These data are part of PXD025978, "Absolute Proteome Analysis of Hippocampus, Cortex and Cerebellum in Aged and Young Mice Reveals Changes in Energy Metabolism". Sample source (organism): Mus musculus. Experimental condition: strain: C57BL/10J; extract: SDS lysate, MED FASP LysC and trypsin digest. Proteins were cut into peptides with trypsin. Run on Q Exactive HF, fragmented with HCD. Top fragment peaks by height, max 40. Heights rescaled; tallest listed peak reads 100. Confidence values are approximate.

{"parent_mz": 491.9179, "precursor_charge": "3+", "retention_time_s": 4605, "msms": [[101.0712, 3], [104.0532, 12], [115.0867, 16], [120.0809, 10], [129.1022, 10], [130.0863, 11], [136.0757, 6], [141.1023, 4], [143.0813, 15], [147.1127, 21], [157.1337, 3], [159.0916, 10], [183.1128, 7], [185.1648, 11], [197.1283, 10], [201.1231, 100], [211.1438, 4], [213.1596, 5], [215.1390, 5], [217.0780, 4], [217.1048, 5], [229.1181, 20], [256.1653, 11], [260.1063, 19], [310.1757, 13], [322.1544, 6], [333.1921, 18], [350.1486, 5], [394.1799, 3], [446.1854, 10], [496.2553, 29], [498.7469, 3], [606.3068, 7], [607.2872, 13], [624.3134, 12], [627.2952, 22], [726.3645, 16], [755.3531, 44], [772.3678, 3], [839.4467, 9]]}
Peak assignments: y1 (147.1127); y6 (772.3678); b7 (839.4467); y1-H2O (129.1022); y1-NH3 (130.0863); y6-NH3 (755.3531); y8-NH3++ (498.7469); a2 (215.1390); imm(Q) (101.0712); imm(M) (104.0532); imm(F) (120.0809)
Assignment: EIAFQLHEDLMK [fairly confident]
Mods: none
Formula: C66H104N16O20S
Theoretical neutral mass: 1472.7334 Da
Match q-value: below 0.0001
Source protein: SLIT-ROBO Rho GTPase-activating protein 1 (Srgap1, Q91Z69)
Observed mass: 1472.732 Da
Probable co-eluting peptide: AALVMYWK (2+, m/z 491.26): b2 (143.0813); b3 (256.1653); y2 (333.1921); y3 (496.2553); y4 (627.2952); y5 (726.3645)